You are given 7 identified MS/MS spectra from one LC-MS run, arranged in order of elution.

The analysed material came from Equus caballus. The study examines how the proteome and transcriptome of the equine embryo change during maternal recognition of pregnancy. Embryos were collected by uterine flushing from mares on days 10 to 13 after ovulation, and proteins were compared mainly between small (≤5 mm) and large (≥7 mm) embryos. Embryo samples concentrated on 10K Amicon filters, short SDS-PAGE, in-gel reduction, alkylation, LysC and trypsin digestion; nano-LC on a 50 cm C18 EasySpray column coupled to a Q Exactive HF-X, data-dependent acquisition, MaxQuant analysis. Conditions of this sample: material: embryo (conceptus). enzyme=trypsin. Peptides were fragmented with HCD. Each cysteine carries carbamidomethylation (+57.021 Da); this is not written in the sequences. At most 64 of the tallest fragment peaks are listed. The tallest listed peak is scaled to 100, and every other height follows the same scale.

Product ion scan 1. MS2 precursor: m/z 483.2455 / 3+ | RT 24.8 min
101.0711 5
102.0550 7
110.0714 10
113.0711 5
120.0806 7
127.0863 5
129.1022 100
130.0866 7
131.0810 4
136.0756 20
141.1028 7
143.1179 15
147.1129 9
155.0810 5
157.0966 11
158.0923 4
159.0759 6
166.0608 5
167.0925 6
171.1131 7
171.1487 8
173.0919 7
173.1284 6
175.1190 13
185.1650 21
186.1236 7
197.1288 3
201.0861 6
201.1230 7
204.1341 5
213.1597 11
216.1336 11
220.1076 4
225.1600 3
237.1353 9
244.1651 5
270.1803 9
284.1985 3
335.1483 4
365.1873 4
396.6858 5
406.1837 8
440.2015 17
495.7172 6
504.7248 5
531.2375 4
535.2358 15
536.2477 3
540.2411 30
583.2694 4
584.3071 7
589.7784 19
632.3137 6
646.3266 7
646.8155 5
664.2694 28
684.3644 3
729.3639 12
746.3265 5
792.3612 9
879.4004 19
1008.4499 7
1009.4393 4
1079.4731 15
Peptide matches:
1) GVIVAESKEEACR	very high
Explained peaks:
mz,ion
102.0550,imm. E
129.1022,a2
143.1179,internal-VA-CO
157.0966,b2
158.0923,y1-NH3
171.1131,internal-VA
173.0919,internal-AE-CO
175.1190,y1
185.1650,internal-VI-CO
201.0861,internal-AE
213.1597,internal-VI
216.1336,internal-SK
270.1803,b3
284.1985,internal-IVA
335.1483,y2
396.6858,y6++
406.1837,y3
440.2015,y7++
495.7172,y8-H2O++
504.7248,y8++
531.2375,y9-H2O++
535.2358,y4
540.2411,y9++
589.7784,y10++
646.3266,y11++
664.2694,y5
792.3612,y6
879.4004,y7
1008.4499,y8
1079.4731,y9

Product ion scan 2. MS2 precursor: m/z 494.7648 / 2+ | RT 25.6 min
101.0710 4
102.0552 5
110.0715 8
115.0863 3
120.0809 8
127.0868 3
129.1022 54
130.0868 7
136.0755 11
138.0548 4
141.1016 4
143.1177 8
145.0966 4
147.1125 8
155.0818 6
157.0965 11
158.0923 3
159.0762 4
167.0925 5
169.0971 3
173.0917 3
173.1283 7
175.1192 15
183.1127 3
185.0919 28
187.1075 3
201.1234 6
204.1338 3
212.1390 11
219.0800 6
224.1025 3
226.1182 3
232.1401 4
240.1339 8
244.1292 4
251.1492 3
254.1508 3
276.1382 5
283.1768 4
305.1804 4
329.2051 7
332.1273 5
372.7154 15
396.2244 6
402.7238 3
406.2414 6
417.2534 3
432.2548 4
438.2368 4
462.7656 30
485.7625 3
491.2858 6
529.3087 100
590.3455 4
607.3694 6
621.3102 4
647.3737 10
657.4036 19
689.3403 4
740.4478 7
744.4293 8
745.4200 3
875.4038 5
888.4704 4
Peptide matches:
1) [+42.0106]-AAM[+15.9949]KPSLGR	very high
Explained peaks:
mz,ion
157.0965,a2
158.0923,y1-NH3
175.1192,y1
185.0919,b2
232.1401,y2
329.2051,y6++
332.1273,b3
396.2244,b4-CH4SO
402.7238,y7++
406.2414,y8-CH4SO++
432.2548,y4
438.2368,y8++
462.7656,prec-CH4SO++
485.7625,prec-H2O++
529.3087,y5
657.4036,y6
Likely interfering peptide: VGSPGVSVSAK/2 at m/z 494.28, with y1 147.1125, b3 244.1292, y3 305.1804, y7 647.3737, y8 744.4293

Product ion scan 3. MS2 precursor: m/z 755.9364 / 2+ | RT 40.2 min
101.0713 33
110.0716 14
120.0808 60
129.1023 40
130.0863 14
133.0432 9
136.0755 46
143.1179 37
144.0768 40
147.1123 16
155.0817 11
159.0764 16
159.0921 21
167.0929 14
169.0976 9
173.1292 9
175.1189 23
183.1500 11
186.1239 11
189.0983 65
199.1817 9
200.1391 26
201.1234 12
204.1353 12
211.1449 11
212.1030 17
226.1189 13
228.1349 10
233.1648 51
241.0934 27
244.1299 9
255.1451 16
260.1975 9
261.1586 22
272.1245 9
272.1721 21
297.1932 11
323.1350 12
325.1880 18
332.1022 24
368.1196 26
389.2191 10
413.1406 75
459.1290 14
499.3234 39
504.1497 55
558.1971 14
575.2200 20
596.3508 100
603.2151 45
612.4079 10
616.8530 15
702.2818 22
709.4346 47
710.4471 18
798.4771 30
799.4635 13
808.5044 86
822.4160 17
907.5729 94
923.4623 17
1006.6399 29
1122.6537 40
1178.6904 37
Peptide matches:
1) FIQPNIGELPAALK	very high
Explained peaks:
mz,ion
101.0713,imm. Q
120.0808,imm. F
129.1023,y1-H2O
130.0863,y1-NH3
147.1123,y1
233.1648,a2
260.1975,y2
261.1586,b2
389.2191,b3
499.3234,y5
612.4079,y6
616.8530,y12-H2O++
798.4771,y8
1122.6537,y11

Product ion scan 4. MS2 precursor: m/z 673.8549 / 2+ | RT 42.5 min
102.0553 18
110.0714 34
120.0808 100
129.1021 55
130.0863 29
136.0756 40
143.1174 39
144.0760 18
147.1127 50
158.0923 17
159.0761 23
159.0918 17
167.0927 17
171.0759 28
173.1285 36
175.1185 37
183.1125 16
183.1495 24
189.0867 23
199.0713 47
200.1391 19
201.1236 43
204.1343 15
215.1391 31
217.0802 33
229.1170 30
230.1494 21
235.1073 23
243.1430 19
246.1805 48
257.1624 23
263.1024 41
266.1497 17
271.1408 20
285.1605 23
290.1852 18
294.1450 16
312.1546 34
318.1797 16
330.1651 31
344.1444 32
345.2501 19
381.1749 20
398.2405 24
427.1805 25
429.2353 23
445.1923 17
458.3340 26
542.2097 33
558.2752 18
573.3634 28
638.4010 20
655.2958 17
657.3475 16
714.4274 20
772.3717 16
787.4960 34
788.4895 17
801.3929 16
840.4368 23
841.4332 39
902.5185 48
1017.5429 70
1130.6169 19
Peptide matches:
1) ESLDDLTDLVVK	very high
Explained peaks:
mz,ion
102.0553,a1
129.1021,y1-H2O
130.0863,y1-NH3
147.1127,y1
189.0867,a2
199.0713,b2-H2O
217.0802,b2
246.1805,y2
312.1546,b3-H2O
330.1651,b3
344.1444,internal-LDD
345.2501,y3
427.1805,b4-H2O
429.2353,internal-TDLV
445.1923,b4
458.3340,y4
542.2097,b5-H2O
573.3634,y5
655.2958,b6-H2O
787.4960,y7
902.5185,y8
1017.5429,y9
1130.6169,y10

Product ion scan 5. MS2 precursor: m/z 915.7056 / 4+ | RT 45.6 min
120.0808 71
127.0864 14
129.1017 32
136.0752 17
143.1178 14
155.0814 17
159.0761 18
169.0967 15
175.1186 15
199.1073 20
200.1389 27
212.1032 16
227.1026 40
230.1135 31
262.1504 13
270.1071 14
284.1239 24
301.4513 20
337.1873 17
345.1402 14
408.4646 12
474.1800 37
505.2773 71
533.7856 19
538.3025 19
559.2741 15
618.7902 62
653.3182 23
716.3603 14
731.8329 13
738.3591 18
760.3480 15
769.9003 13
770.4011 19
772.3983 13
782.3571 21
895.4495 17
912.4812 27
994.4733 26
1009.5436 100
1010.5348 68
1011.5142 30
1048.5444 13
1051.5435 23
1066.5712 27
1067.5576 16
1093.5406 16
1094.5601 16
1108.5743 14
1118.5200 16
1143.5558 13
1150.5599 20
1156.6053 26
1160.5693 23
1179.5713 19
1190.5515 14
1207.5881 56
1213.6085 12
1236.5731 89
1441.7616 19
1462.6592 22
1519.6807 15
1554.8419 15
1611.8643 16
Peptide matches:
1) TQDEIPALSVSRPQTGLSFLGPEPEDLEDLYSR	high
Explained peaks:
mz,ion
120.0808,imm. F
136.0752,imm. Y
175.1186,y1
212.1032,b2-H2O
230.1135,b2
262.1504,y2
284.1239,internal-GPE
345.1402,b3
474.1800,b4
538.3025,y4
618.7902,y10++
653.3182,y5
731.8329,y12++
760.3480,y13++
782.3571,y6
895.4495,y7
1236.5731,y10
1462.6592,y12
1519.6807,y13

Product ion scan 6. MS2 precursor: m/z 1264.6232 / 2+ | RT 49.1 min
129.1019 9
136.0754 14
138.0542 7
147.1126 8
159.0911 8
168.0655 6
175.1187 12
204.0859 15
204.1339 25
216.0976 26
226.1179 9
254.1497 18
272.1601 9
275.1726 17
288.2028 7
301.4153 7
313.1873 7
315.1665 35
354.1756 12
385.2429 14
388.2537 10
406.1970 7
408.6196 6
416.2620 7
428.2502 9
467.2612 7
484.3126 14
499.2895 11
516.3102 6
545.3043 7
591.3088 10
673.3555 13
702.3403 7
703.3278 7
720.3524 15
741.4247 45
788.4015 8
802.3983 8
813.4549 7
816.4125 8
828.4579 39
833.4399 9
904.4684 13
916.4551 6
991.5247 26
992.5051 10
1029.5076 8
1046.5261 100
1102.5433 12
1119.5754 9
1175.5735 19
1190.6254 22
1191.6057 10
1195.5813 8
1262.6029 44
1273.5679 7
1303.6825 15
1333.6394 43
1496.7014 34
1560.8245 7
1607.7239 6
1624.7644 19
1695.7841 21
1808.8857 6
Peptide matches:
1) TNVLYELAQYASEPFEQEQLR	very high
Explained peaks:
mz,ion
136.0754,imm. Y
175.1187,y1
216.0976,b2
288.2028,y2
313.1873,internal-LAQ
315.1665,b3
406.1970,internal-LYE
416.2620,y3
428.2502,b4
545.3043,y4
591.3088,b5
673.3555,y5
702.3403,b6-H2O
703.3278,b6-NH3
720.3524,b6
802.3983,y6
816.4125,b7-NH3
833.4399,b7
904.4684,b8
1029.5076,y8-NH3
1046.5261,y8
1175.5735,y9
1262.6029,y10
1333.6394,y11
1496.7014,y12
1607.7239,y13-NH3
1624.7644,y13
1695.7841,y14
1808.8857,y15

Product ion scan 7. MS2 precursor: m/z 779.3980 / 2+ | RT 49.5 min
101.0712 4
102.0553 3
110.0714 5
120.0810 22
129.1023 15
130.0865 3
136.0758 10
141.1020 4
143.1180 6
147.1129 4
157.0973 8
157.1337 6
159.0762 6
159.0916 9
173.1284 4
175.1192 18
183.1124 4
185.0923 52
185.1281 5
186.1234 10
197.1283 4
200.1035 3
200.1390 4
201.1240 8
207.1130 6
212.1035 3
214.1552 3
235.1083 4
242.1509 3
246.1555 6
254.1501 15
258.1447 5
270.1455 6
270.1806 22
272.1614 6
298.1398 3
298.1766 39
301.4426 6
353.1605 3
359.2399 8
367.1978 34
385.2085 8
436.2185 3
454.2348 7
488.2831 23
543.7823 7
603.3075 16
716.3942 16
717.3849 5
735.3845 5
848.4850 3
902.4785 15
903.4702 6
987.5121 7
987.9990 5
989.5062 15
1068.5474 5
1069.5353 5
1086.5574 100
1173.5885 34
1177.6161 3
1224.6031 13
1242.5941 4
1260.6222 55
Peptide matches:
1) [+42.0106]-AALSSPSWLDELAR	very high
Explained peaks:
mz,ion
102.0553,imm. E
157.0973,a2
157.1337,internal-AL-CO
159.0916,imm. W
173.1284,internal-LS-CO
175.1192,y1
183.1124,internal-LS-H2O
185.0923,b2
185.1281,internal-AL
201.1240,internal-LS
246.1555,y2
254.1501,internal-ALS-H2O
270.1806,a3
272.1614,internal-ALS
298.1766,b3
359.2399,y3
367.1978,b4-H2O
385.2085,b4
454.2348,b5-H2O
488.2831,y4
543.7823,y9++
603.3075,y5
716.3942,y6
902.4785,y7
989.5062,y8
1068.5474,y9-H2O
1069.5353,y9-NH3
1086.5574,y9
1173.5885,y10
1260.6222,y11